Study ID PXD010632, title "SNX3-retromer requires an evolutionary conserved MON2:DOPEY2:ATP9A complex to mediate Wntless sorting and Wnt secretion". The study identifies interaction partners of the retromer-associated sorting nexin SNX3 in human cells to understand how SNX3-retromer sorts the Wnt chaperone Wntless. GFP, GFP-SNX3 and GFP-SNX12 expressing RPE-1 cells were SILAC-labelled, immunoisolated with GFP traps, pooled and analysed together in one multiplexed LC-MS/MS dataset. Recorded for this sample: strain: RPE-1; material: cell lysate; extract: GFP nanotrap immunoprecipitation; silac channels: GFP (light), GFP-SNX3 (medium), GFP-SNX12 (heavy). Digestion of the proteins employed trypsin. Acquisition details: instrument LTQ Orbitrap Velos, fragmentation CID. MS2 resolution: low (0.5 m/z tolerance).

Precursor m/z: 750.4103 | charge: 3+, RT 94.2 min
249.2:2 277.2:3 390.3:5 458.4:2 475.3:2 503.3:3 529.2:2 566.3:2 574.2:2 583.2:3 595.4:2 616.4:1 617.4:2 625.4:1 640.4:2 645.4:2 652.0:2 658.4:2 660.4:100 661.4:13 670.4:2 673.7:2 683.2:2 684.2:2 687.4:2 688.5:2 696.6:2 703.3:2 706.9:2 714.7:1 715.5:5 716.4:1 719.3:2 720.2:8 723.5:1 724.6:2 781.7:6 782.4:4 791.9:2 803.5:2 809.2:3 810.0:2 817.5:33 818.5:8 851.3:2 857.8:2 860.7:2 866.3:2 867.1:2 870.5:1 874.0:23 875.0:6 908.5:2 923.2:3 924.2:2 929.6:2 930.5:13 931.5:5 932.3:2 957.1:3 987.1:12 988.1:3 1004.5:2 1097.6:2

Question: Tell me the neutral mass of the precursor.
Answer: 2248.209 Da, from (m/z − 1.00728) × 3.

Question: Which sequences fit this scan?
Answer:
#1 YLLLLAAGDPR(+6)EEVHGEAQR(+6) - very high, 99%

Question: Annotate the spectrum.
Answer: 817.5 is y15++, 874.0 is y16++, 930.5 is b9+ or y17++, 987.1 is y18++, 390.3 is b3+, 715.5 is b13-H2O++, 782.4 is y14++, 503.3 is b4+, 277.2 is b2+, 249.2 is a2+, 724.6 is b13++